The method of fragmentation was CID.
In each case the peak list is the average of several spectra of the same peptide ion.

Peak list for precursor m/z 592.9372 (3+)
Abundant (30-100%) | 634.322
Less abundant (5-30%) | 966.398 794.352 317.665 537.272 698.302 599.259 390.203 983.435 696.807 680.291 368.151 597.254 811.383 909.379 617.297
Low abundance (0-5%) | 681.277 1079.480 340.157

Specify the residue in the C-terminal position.
R, arginine.

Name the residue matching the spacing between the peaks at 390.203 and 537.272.
The gap is 147.069, which matches phenylalanine (F), residue mass 147.068.

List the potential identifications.
AAAGNPDTLGDC[Carbamidomethyl]PFSQR
Estimated probability: 0.99
Not ruled out: none close

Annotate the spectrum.
390.203	y_3
537.272	y_4
634.322	y_5
317.665	y_5(2+)
794.352	y_6
909.379	y_7
966.398	y_8
1079.480	y_9
696.807	y_12(2+)
597.254	b_7
698.302	b_8
811.383	b_9
983.435	b_11
617.297	y_5-17
368.151	b_5-17
680.291	b_8-18
681.277	b_8-17
340.157	int. AGNP
599.259	int. PDTLGD

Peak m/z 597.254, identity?
The ion b_7 accounts for m/z 597.254: the first 7 residues (AAAGNPD), charge 1+.